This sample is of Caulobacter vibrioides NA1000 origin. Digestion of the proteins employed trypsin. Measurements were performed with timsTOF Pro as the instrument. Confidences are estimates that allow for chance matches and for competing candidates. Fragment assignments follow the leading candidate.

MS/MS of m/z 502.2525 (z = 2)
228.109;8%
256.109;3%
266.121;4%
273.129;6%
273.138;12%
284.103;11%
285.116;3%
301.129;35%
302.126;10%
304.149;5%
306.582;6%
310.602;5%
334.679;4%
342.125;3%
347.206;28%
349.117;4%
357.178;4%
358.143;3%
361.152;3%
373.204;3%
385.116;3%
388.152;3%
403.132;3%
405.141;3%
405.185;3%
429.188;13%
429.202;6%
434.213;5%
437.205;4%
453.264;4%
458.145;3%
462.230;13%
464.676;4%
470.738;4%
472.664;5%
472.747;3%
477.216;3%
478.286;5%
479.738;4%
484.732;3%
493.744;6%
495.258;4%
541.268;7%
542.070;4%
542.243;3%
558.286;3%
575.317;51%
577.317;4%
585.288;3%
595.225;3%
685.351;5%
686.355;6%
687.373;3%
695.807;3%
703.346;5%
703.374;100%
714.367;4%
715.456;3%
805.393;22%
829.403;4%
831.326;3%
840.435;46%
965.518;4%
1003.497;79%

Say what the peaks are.
273.14 a2
301.13 b2
347.21 y3
357.18 internal QLD
429.19 b3
462.23 y4
493.74 prec-NH3 2+
558.29 y5-NH3
575.32 y5
686.36 y6-NH3
703.37 y6
840.44 y7
1003.50 prec

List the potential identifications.
* YHQLDATR, probability 99%

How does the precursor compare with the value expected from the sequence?
That is an error of +2.1 ppm, since the calculated m/z is 502.2514.

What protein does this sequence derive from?
Type I restriction-modification system restriction subunit (CCNA_00659, A0A0H3C5A5), residues 279 to 286.